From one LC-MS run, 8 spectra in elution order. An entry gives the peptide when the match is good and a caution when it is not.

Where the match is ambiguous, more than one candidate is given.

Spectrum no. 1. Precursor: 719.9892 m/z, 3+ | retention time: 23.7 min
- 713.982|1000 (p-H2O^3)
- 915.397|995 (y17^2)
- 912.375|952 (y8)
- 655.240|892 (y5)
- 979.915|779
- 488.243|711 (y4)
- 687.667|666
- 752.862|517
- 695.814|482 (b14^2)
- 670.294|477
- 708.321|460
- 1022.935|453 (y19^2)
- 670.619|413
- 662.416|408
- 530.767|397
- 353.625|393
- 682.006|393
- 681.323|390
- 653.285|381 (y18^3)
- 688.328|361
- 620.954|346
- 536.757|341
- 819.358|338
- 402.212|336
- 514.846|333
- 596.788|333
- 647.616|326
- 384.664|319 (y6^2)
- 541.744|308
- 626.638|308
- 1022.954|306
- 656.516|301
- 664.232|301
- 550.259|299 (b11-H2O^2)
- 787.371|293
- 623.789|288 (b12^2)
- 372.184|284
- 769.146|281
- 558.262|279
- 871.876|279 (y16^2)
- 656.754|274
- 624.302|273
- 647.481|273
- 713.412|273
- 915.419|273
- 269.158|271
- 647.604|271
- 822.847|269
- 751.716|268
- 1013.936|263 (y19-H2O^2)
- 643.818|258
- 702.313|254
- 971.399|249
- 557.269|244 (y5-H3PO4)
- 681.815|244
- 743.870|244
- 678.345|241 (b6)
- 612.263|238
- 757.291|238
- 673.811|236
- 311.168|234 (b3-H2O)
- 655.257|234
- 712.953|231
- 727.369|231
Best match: LSQSVYHGASSEGSLS(+79.97)PDTR - probable, 90%
Modifications: phosphorylation on S16
Intensity explained: 34%

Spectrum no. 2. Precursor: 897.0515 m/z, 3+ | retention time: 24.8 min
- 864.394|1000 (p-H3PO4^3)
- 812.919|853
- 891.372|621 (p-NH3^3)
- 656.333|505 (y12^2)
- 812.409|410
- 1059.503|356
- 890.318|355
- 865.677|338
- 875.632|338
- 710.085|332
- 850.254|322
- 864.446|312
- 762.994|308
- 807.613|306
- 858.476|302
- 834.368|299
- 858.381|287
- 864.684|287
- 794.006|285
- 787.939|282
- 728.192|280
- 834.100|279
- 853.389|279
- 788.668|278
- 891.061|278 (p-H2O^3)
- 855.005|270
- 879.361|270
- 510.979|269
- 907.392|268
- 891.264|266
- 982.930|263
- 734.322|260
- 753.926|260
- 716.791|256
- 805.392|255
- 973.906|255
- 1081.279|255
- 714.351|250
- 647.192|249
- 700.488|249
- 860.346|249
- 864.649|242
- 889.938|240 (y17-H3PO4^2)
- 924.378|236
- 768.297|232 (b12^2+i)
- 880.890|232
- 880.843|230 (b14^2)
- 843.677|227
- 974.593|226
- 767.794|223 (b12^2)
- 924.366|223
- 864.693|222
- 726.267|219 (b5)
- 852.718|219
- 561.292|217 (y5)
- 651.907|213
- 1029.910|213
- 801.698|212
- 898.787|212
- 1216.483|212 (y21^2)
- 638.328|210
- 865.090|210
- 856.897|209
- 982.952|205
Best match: TRS(+79.97)WDSSS(+79.97)PVDRPEPEAASPTTR - outside chance, 35%; or TRSWDS(+79.97)SS(+79.97)PVDRPEPEAASPTTR - outside chance, 15%; or TRS(+79.97)WDSS(+79.97)SPVDRPEPEAASPTTR - outside chance, 10%; or T(+79.97)RSWDSSS(+79.97)PVDRPEPEAASPTTR - outside chance, 5%
Positional isomers that this scan does not fully resolve.

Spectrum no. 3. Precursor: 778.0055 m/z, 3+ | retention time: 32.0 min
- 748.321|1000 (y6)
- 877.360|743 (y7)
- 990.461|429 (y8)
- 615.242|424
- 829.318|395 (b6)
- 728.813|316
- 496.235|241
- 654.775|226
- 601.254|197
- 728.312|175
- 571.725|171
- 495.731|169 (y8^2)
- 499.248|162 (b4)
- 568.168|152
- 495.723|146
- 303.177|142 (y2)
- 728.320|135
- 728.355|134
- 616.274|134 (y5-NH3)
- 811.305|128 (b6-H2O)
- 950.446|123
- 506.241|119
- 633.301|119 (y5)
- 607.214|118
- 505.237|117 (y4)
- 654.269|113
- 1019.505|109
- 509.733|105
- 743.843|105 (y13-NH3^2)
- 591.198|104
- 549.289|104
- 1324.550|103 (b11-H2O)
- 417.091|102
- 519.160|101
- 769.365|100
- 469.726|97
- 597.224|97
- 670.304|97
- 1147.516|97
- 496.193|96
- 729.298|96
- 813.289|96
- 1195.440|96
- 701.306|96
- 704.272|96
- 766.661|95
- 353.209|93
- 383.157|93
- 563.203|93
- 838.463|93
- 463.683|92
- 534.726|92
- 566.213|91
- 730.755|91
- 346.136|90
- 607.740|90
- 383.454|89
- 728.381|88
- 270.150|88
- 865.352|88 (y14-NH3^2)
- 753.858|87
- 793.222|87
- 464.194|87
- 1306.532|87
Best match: QQIESY(+79.97)PTDSILEDQSDQR - probable, 90%
Modifications: phosphorylation on Y6
Intensity explained: 39%

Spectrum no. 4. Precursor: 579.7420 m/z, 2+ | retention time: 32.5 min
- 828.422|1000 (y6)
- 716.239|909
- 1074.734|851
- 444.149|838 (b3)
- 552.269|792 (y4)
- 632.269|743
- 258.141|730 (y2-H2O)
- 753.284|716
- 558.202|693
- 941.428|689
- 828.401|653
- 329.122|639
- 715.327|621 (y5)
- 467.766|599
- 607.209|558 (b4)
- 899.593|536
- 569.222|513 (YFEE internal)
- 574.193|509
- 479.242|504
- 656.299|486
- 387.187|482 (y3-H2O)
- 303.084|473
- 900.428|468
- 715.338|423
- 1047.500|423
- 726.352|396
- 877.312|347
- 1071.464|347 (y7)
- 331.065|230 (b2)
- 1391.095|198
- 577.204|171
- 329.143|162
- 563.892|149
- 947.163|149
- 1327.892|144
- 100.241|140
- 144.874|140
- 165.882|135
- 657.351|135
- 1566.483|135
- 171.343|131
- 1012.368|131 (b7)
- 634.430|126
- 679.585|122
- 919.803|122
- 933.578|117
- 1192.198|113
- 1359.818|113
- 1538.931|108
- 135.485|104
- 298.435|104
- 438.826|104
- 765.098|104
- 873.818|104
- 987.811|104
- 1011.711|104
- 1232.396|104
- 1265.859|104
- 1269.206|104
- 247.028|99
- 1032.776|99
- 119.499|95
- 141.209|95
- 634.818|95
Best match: SY(+79.97)LYFEEK - secure, 98%
Modifications: phosphorylation on Y2
Intensity explained: 29%

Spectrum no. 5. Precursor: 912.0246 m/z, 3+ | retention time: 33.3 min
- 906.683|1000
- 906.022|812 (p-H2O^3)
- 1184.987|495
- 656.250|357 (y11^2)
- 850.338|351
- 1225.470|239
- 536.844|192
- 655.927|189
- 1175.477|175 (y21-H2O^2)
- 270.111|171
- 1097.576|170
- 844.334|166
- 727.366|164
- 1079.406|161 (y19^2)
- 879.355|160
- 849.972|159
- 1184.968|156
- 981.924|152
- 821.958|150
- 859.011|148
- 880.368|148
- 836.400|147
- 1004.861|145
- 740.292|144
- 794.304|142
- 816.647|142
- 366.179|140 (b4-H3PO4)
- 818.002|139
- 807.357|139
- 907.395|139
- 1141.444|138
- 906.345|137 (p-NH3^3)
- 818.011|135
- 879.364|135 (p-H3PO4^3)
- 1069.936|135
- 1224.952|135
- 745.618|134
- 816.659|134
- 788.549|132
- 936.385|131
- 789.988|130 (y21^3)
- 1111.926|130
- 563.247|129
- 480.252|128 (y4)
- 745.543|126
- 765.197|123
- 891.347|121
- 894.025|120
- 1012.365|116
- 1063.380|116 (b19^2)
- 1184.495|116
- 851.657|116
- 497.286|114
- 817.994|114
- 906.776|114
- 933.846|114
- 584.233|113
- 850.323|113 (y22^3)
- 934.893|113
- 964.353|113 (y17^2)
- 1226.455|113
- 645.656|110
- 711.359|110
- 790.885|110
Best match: GQT(+79.97)PLTEGSEDLDGHS(+79.97)DPEESFAR - favoured, 70%; or GQTPLT(+79.97)EGSEDLDGHS(+79.97)DPEESFAR - outside chance, 5%
Positional isomers that this scan does not fully resolve.

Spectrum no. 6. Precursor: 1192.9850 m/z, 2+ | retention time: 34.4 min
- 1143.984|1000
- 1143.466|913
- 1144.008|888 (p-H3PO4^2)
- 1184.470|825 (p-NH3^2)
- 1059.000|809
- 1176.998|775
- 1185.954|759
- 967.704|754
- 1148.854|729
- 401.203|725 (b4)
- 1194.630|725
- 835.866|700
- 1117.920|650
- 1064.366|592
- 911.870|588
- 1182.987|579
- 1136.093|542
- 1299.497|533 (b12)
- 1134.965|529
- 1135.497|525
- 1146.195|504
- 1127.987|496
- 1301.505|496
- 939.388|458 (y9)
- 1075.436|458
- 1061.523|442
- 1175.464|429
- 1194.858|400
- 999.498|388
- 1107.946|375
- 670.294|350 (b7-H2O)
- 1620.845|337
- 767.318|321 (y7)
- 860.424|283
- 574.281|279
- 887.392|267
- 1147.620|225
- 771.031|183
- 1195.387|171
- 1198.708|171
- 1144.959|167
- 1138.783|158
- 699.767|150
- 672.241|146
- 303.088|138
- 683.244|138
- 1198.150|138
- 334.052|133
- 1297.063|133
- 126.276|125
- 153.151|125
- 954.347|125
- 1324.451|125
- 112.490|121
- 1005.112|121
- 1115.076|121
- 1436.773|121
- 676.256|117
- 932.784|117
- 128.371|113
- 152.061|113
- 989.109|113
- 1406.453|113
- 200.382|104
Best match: SALEAESESLDS(+79.97)FTADSDSTSR - outside chance, 25%; or SALEAESES(+79.97)LDSFTADSDSTSR - outside chance, 15%; or SALEAES(+79.97)ESLDSFTADSDSTSR - outside chance, 15%
Positional isomers that this scan does not fully resolve.

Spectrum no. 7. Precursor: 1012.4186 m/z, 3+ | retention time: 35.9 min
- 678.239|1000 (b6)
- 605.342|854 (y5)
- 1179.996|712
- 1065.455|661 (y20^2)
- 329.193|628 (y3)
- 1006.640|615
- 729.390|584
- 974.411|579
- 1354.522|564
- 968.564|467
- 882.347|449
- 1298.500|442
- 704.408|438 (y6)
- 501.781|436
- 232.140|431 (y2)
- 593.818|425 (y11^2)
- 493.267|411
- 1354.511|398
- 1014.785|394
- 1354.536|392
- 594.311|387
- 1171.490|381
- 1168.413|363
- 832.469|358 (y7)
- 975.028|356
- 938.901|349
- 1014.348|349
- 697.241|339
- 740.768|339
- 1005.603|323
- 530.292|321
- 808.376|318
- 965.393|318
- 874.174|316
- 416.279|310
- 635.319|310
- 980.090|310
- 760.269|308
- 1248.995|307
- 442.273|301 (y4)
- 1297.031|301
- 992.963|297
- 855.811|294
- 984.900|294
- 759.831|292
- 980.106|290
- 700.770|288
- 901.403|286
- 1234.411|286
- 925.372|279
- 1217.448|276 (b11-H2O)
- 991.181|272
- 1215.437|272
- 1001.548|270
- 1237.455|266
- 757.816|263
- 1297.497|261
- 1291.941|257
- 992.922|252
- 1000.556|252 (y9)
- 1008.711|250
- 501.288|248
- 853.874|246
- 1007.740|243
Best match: TC(+57.02)ETGEPMEAESGDTSS(+79.97)EGPAQVYLPGR - uncertain, 45%; or TC(+57.02)ETGEPMEAESGDTS(+79.97)SEGPAQVYLPGR - outside chance, 30%; or TC(+57.02)ETGEPMEAESGDT(+79.97)SSEGPAQVYLPGR - outside chance, 10%
Positional isomers that this scan does not fully resolve.

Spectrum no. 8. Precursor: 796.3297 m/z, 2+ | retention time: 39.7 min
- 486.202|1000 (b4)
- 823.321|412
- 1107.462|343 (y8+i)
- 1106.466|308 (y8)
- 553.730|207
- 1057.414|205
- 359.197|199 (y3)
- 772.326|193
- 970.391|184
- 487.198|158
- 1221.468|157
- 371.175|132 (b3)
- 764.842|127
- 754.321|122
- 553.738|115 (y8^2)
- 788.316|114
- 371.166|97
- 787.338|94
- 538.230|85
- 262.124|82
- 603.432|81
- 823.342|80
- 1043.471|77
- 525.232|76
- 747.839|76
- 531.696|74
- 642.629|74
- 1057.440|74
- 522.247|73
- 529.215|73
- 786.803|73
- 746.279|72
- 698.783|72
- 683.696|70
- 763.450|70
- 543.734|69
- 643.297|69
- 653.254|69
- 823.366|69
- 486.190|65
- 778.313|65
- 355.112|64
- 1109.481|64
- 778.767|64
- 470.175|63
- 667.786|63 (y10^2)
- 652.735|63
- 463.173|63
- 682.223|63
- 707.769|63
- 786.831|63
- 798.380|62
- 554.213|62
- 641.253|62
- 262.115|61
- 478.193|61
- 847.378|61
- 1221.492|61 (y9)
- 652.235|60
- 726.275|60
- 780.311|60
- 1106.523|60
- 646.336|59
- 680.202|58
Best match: C(+57.02)PLDPY(+79.97)FIM(+15.99)PDK - probable, 90%
Modifications: carbamidomethylation on C1, phosphorylation on Y6 and oxidation on M9
Intensity explained: 31%

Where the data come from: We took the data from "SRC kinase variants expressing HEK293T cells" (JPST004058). Taxon: Homo sapiens. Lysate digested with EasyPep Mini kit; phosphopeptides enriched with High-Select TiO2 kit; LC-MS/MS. Experimental condition: strain: HEK293T; material: cell lysate; extract: TiO2 phosphopeptide enrichment. Protein cleavage by trypsin.